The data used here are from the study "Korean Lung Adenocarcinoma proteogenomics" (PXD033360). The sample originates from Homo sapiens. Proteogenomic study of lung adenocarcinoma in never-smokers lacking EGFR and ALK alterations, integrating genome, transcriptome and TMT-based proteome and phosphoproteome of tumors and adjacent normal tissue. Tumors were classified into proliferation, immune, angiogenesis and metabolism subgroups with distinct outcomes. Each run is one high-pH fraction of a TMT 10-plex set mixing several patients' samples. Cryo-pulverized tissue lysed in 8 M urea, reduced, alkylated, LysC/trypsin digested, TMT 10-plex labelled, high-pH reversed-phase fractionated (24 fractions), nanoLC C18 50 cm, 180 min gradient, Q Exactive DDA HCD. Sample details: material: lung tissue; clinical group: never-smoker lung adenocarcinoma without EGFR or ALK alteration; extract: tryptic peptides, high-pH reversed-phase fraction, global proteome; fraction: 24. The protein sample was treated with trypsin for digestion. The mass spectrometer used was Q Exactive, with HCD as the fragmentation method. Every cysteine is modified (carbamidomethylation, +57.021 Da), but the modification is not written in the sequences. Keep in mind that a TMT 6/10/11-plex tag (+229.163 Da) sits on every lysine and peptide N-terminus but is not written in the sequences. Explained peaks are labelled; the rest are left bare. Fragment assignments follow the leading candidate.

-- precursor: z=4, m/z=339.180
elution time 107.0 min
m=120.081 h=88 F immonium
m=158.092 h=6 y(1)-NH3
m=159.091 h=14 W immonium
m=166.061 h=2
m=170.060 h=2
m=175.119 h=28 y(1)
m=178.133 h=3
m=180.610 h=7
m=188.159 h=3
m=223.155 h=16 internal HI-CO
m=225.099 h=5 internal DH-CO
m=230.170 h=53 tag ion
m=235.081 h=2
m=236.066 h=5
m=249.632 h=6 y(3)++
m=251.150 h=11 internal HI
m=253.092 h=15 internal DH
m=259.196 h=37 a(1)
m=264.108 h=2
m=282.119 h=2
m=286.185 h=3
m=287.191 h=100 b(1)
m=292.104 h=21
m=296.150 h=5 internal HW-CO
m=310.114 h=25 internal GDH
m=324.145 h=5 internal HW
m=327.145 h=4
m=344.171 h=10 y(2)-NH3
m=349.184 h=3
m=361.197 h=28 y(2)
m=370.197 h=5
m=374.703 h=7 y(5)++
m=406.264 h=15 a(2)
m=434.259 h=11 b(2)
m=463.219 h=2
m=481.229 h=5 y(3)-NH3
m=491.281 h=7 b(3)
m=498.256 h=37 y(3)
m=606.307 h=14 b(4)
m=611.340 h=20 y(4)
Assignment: GFGDHIHWR (99%)
Matched intensity: 90%; Cleavages seen: 8 of 8; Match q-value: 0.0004; Source protein: Thioredoxin domain-containing protein 12 (TXNDC12, O95881); Observed mass: 1352.691 Da; Stretches of unproven order: none